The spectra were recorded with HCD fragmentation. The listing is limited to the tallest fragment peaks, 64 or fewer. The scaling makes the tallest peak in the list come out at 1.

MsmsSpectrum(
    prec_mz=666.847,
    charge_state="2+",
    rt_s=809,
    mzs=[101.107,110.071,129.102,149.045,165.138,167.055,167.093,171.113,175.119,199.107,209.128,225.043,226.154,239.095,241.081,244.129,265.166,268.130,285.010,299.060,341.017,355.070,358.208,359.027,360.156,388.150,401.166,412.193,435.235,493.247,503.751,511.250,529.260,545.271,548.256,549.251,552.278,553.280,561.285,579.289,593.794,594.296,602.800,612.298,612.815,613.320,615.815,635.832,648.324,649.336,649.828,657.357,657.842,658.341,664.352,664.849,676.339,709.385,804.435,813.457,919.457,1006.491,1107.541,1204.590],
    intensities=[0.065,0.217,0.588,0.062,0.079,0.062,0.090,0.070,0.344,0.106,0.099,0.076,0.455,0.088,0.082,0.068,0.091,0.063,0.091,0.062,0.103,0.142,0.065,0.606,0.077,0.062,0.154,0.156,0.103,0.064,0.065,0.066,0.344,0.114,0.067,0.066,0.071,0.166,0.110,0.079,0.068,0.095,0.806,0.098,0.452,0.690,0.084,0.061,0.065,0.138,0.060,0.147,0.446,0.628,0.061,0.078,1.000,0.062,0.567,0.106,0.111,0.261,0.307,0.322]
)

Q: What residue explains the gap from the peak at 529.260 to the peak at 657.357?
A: For a gap of 128.097, the match is lysine (K), with residue mass 128.095.

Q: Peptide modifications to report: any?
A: No, nothing to report.

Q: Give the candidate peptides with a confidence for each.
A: KPTSDKPGSPYR
Confidence: secure, 99%

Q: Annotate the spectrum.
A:
y1 +R	175.119
y3 +PY	435.235
y5 +GS	579.289
y6 +P	676.339
y7 +K	804.435
y8 +D	919.457
y9 +S	1006.491
y9^2+	503.751
y10 +T	1107.541
y11 +P	1204.590
y11^2+	602.800
b2 +KP	226.154
b5 +TSD	529.260
b6 +K	657.357
y10-H2O^2+	545.271
y11-H2O^2+	593.794
b2-NH3	209.128
b5-H2O	511.250
a1	101.107
prec-H2O^2+	657.842
prec-NH3^2+	658.341
internal PT-CO	171.113
internal PT	199.107
internal DK	244.129
internal PTSD	401.166
y11-H2O^2+ iso1	594.296

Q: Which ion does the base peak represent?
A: mz=676.339; ion=y6; description=the last 6 residues (PGSPYR), charge 1+

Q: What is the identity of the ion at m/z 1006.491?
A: Assignment for m/z 1006.491: y9, i.e. the last 9 residues (SDKPGSPYR), charge 1+.